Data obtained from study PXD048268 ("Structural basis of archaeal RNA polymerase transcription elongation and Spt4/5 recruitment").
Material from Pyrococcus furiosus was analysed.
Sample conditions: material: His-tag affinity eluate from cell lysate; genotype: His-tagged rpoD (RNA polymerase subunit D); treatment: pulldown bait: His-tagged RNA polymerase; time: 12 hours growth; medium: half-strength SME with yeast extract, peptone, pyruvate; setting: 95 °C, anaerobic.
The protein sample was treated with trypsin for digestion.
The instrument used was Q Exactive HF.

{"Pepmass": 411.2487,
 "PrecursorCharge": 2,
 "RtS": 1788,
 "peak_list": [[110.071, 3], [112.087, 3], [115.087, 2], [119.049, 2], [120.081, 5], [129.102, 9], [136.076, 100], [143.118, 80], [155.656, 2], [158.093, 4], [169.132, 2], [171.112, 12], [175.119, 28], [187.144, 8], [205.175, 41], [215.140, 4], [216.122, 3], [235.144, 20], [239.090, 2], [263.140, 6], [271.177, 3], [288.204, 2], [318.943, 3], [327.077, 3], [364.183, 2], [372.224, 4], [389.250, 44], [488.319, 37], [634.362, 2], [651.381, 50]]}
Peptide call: GLYVTIR
Conf.: very high, 99%
Alternatives: nothing close
Calculated monoisotopic mass: 820.4807 Da
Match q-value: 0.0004
From protein: 8-amino-7-ketopelargonate synthase (PFDSM3638_01260, A0A5C0XNH4)
Residues: 18-24
Protein's organism: Pyrococcus furiosus
Precursor neutral mass: 820.483 Da
Residues the ladder does not order: G1-L2
Identified fragments:
m/z 112.087: R-NH3 immonium
m/z 136.076: Y immonium
m/z 143.118: a2+
m/z 158.093: y1-NH3+
m/z 171.112: b2+
m/z 175.119: y1+
m/z 187.144: internal-TI-CO
m/z 215.140: internal-TI
m/z 235.144: internal-YV-CO
m/z 263.140: internal-YV
m/z 271.177: y2-NH3+
m/z 288.204: y2+
m/z 372.224: y3-NH3+
m/z 389.250: y3+
m/z 488.319: y4+
m/z 634.362: y5-NH3+
m/z 651.381: y5+